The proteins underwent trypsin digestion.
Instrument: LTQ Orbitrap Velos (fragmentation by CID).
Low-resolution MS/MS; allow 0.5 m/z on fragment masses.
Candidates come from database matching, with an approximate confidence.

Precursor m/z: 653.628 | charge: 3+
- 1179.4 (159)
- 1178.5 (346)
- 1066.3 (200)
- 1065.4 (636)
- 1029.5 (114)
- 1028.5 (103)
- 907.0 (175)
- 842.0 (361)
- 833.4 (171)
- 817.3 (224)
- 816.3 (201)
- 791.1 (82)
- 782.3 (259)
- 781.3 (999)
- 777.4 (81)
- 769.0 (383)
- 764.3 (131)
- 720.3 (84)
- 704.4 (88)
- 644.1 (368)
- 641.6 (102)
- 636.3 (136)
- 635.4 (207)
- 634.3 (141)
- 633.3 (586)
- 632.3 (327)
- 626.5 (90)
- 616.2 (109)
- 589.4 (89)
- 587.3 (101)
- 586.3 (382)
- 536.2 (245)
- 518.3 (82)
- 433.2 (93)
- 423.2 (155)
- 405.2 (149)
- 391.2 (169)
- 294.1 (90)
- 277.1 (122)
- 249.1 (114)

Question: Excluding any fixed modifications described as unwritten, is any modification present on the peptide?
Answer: Reportable modification: yes; oxidation on M15.

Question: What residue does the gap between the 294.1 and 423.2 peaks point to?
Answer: Here the gap is 129.1, a match for glutamate (E) with its residue mass of 129.0.

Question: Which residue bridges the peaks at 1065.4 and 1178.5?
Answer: The match is leucine or isoleucine (L/I): gap 113.1, residue mass 113.1.

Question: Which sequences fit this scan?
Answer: YIENISDDDIMNLEM[Oxidation]K, probability 0.99

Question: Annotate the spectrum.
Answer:
- a2+, 249.1
- b2+ or y2-NH3+, 277.1
- y2+, 294.1
- y6++, 391.2
- y3-H2O+, 405.2
- y3+, 423.2
- y4-H2O+, 518.3
- y4+, 536.2
- b5-NH3+, 616.2
- y5-H2O+, 632.3
- b5+, 633.3
- b5+ M+1, 634.3
- b6+ or y12++, 720.3
- y6-NH3+, 764.3
- b13++, 769.0
- y13++, 777.4
- y6+, 781.3
- y6+ M+1, 782.3
- b7-H2O+, 817.3
- y14++, 842.0
- b15++, 907.0
- b9+, 1065.4
- b9+ M+1, 1066.3
- b10+, 1178.5
- b10+ M+1, 1179.4

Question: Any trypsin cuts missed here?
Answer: Missed sites: 0.

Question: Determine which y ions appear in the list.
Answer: y2, y3, y4, y6, y13 and y14.

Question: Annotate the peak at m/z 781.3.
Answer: The signal at m/z 781.3 is annotated y6+: the last 6 residues (MNLEMK), charge 1+.